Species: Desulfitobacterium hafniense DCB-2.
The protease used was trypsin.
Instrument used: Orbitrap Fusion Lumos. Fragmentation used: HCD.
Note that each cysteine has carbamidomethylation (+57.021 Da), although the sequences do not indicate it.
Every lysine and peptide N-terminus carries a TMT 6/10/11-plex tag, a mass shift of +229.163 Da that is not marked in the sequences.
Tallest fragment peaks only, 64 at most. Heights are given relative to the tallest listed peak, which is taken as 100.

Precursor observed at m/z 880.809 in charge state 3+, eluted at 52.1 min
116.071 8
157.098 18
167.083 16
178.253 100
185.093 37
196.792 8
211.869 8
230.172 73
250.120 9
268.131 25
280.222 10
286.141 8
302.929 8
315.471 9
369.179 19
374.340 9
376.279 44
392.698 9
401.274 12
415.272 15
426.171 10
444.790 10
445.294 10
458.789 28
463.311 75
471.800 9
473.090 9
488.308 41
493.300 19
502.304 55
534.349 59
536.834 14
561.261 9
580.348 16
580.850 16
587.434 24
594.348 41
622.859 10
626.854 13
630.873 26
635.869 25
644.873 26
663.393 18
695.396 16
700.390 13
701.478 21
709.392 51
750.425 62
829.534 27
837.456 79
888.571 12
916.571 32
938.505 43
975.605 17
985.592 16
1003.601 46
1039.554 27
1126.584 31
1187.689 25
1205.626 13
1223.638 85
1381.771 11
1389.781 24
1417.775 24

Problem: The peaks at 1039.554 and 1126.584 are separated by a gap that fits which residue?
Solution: The gap is 87.030, which matches serine (S), residue mass 87.032.

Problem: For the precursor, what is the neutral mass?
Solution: 2639.405 Da, obtained as 3 × (m/z − 1.00728).

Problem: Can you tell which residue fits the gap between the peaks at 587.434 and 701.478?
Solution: Measured gap 114.044 versus residue mass 114.043: a match to asparagine (N).

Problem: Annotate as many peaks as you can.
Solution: y1 +K 376.28, y2 +S 463.31, y3 +A 534.35, y4 +E 663.39, y5 +S 750.43, y6 +S 837.46, y7 +T 938.51, y8 +T 1039.55, y9 +S 1126.58, y10 +P 1223.64, b1 +K 587.43, b2 +N 701.48, b3 +Q 829.53, b3²⁺ 415.27, b4 +S 916.57, b4²⁺ 458.79, b5 +S 1003.60, b5²⁺ 502.30, b7 +PS 1187.69, b7²⁺ 594.35, b8²⁺ +T 644.87, b9 +E 1417.78, b9²⁺ 709.39, y10-H2O 1205.63, b5-H2O 985.59, b5-H2O²⁺ 493.30, b8-H2O²⁺ 635.87, b9-H2O²⁺ 700.39, a4 888.57, a5 975.61, a9 1389.78, int SP-CO 157.10, int SP-H2O 167.08, int SP 185.09, int PST-H2O 268.13, int PST 286.14, cleaved tag 230.17

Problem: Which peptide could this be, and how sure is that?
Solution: KNQSSPSTEPSTTSSEASK (prob. 0.99)

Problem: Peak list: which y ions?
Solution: y1, y2, y3, y4, y5, y6, y7, y8, y9 and y10.

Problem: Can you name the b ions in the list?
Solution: b1, b2, b3, b4, b5, b7, b8 and b9.